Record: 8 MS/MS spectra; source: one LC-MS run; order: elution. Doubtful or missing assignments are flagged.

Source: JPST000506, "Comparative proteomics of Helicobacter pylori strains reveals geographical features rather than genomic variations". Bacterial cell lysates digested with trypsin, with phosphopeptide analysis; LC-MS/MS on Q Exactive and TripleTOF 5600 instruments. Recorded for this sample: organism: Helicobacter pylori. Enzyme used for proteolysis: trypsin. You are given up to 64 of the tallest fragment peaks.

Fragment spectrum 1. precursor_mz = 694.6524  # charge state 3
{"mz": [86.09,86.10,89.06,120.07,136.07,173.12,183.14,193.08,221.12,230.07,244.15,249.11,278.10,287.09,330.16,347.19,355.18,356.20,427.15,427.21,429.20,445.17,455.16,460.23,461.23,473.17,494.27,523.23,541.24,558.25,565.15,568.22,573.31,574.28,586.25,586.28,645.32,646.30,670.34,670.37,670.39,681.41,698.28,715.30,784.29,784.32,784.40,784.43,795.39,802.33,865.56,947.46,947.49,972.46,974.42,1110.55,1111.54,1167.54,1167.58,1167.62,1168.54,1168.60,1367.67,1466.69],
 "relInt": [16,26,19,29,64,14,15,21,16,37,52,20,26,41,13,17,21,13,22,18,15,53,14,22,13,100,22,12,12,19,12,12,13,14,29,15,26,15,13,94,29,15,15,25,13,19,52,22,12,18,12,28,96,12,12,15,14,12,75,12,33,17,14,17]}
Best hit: unidentified
Measured neutral mass: 2080.935 Da

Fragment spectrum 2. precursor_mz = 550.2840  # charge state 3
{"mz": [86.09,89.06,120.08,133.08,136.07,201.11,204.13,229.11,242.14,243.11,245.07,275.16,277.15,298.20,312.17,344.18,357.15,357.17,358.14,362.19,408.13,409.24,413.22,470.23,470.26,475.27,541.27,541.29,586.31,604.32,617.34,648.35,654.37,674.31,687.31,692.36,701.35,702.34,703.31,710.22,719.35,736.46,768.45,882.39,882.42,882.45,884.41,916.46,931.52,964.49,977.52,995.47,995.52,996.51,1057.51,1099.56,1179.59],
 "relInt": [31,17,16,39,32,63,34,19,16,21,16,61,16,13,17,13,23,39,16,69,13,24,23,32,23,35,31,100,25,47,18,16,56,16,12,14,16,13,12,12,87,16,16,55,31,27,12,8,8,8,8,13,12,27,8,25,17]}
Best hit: DIQIAILYDELSAK[Carbamidomethyl] (65%)
Measured neutral mass: 1647.830 Da
Fragment assignments:
86.09,imm L/I
357.17,b3
470.26,b4
541.29,b5
586.31,y5-H2O
604.32,y5
654.37,b6
701.35,y6-H2O
702.34,y6-NH3
719.35,y6
882.42,y7

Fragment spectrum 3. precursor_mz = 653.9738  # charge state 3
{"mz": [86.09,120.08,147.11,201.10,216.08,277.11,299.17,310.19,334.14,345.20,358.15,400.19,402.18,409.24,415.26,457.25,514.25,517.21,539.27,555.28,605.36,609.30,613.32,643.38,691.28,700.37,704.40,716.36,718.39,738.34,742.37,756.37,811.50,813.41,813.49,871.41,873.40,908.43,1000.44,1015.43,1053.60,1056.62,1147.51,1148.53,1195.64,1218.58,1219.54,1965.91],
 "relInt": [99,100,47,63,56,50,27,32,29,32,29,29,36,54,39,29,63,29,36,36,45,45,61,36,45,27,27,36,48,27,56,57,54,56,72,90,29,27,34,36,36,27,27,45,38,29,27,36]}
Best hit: SQALNVEAFEN[Deamidated]FAEYVK (70%)
Measured neutral mass: 1958.900 Da
Fragment assignments:
86.09,imm L/I
147.11,y1
299.17,internal-ALN
334.14,internal-N[Deamidated]FA
409.24,y3
514.25,b5
609.30,y5
613.32,b6
742.37,b7
813.41,b8
871.41,y7
1000.44,y8
1147.51,y9
1218.58,y10

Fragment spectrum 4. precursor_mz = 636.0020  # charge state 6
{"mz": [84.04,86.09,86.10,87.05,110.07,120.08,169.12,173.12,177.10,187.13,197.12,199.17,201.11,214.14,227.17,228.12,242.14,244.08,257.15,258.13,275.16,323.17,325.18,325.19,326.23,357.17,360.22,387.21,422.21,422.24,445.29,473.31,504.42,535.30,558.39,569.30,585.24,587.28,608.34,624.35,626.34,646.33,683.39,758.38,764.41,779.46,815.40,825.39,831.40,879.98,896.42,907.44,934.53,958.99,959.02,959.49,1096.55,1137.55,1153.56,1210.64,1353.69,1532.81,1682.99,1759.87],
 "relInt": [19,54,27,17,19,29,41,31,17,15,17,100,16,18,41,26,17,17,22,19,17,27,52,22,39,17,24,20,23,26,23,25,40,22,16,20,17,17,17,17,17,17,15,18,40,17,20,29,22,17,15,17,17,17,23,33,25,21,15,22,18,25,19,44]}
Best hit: LIVFLNENNVPVQLTSISAPEH[Carbamidomethyl]KFEGLTQIFQK (25%); LIVFLNENNVPVQLTSISAPEHK[Carbamidomethyl]FEGLTQIFQK (10%)
Measured neutral mass: 3809.968 Da
Fragment assignments (best match):
422.24,y3
473.31,b4
934.53,y8
958.99,y16(2+)
959.49,y16(2+)+i
1210.64,y10
1532.81,y12

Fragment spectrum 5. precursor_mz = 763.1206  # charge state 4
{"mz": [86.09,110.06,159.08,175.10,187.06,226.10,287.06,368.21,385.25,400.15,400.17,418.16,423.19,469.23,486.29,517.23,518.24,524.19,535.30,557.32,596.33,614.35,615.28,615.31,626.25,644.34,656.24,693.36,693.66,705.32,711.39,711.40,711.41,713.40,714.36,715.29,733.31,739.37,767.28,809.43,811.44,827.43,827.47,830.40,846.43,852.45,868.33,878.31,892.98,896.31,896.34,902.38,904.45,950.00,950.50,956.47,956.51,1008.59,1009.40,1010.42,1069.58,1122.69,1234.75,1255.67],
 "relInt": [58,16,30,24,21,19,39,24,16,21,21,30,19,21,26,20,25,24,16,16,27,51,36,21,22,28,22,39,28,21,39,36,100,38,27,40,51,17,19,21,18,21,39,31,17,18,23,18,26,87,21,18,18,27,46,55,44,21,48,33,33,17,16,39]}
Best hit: [Carbamidomethyl]-C[Carbamidomethyl]SIVDTWWQTETGGHIISPLPGATPIR (40%)
Measured neutral mass: 3048.453 Da
Fragment assignments:
385.25,y3
400.17,b3-H2O
486.29,y4
517.23,b4
557.32,y5
596.33,y6-H2O
614.35,y6
711.41,y7
715.29,b6-H2O
733.31,b6
1008.59,y10
1234.75,y12

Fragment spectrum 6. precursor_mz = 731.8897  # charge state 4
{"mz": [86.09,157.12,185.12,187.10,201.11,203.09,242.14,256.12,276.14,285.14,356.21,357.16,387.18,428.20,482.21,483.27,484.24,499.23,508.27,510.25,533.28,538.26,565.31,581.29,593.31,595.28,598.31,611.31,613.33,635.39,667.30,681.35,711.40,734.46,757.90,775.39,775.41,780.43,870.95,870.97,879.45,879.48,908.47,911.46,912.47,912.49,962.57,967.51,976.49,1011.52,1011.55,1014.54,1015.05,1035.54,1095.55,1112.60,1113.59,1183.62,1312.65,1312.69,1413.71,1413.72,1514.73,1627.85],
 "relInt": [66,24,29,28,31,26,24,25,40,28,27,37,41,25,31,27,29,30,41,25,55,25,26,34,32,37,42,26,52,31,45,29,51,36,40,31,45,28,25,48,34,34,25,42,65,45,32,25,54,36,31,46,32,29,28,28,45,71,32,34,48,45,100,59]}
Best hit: IALQN[Deamidated]AVSVSSLLLTTEATVHEIKEEK (70%); IALQ[Deamidated]NAVSVSSLLLTTEATVHEIKEEK (15%)
Measured neutral mass: 2923.530 Da
Fragment assignments (best match):
711.40,b7
757.90,y13(2+)
775.41,y6
780.43,b8-H2O
870.97,y15(2+)
879.48,b9-H2O
912.47,y7
967.51,b10-NH3
1011.55,y8
1014.54,y18(2+)
1095.55,y9-NH3
1112.60,y9
1183.62,y10
1312.69,y11
1413.72,y12
1627.85,y14

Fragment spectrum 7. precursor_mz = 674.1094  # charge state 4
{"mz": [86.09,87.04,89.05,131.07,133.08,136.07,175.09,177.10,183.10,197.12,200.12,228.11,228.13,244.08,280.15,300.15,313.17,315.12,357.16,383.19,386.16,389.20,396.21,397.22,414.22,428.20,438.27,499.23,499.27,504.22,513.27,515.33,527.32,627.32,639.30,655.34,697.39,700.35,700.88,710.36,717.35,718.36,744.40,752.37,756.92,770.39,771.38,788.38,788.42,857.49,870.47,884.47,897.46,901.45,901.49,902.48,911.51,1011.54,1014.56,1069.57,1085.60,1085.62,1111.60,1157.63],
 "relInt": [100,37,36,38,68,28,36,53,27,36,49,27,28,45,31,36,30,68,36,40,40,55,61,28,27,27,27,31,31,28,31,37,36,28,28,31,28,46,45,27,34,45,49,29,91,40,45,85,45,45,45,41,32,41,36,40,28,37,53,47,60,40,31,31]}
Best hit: LTAGLAGADLANIINEAALLAGRN[Deamidated]NQK (35%); LTAGLAGADLANIINEAALLAGRNN[Deamidated]QK (10%); LTAGLAGADLANIINEAALLAGRNNQ[Deamidated]K (10%); LTAGLAGADLANIINEAALLAGR[Deamidated]NNQK (5%)
Measured neutral mass: 2692.408 Da
Fragment assignments (best match):
300.15,internal-ADL
386.16,internal-NEAA
438.27,b5-H2O
499.27,y9-NH3(2+)
527.32,b6
700.35,y6-NH3
717.35,y6
756.92,y14(2+)
770.39,b9
771.38,y7-NH3
788.38,y7
870.47,y16(2+)
884.47,y8-NH3
897.46,y17-NH3(2+)
901.49,y8
1011.54,y19-NH3(2+)
1014.56,y9
1085.60,y10

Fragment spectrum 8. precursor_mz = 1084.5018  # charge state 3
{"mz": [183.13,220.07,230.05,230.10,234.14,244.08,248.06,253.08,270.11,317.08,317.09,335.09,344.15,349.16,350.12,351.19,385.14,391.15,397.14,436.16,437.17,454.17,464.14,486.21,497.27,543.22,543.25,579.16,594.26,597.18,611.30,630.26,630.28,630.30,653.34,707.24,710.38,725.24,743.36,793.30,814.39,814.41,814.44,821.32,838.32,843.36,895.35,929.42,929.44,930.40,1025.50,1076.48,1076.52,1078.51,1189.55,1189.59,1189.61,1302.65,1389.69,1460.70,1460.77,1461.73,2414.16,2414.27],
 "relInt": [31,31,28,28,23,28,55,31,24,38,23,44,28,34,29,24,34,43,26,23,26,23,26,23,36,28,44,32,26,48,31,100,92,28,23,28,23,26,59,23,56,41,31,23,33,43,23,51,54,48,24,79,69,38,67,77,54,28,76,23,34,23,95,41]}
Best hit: C[Carbamidomethyl]SSFDQIGPITQNVEDASILFDAISGHDSK (45%); C[Carbamidomethyl]SSFDQIGPITQNVEDASLLFDAISGHDSK (45%)
Measured neutral mass: 3250.484 Da
Fragment assignments (best match):
317.09,b3-H2O
344.15,internal-VED
437.17,internal-SSFD
543.25,y5
630.28,y6
707.24,b6-H2O
743.36,y7
814.41,y8
821.32,b7-NH3
895.35,b8
929.44,y9
1076.52,y10
1078.51,parent-H2O(3+)
1189.59,y11
1302.65,y12
1389.69,y13
1460.77,y14
2414.16,y23